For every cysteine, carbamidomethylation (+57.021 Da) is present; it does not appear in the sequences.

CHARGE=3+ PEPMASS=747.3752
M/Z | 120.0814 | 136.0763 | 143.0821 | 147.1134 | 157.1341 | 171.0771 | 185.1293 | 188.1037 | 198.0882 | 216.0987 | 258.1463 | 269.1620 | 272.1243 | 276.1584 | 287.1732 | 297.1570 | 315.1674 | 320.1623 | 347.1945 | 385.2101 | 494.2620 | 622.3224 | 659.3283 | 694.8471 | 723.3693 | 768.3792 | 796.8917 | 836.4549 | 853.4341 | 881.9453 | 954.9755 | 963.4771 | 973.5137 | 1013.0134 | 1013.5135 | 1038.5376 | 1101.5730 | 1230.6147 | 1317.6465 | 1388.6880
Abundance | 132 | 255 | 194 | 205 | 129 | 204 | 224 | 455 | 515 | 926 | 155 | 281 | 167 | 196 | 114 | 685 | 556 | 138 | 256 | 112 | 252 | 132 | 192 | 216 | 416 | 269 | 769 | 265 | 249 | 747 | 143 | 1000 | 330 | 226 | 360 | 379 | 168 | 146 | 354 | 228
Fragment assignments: y1 at 147.1134; y2 at 276.1584; y3 at 347.1945; y4 at 494.2620; y5 at 622.3224; y6 at 723.3693; y7 at 836.4549; y8 at 973.5137; y9 at 1101.5730; y10 at 1230.6147; y11 at 1317.6465; y11++ at 659.3283; y12 at 1388.6880; y12++ at 694.8471; y13++ at 768.3792; y14++ at 796.8917; y15++ at 853.4341; y16++ at 881.9453; y17++ at 963.4771; y18++ at 1013.0134; b2 at 216.0987; b3 at 315.1674; y2-H2O at 258.1463; b2-H2O at 198.0882; b3-H2O at 297.1570; a2 at 188.1037; a3 at 287.1732; internal VYG at 320.1623; imm F at 120.0814; imm Y at 136.0763; y18++ M+1 at 1013.5135
Candidates, best first:
1. NTVYGLGFASEQHLTQFAEK (confidence 0.99)
Elemental formula: C101H150N26O32
Precursor error: +5.7 ppm
Species: Homo sapiens
Order not shown by the fragments: N1-T2

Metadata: organism=Homo sapiens. Precursors were fragmented using HCD.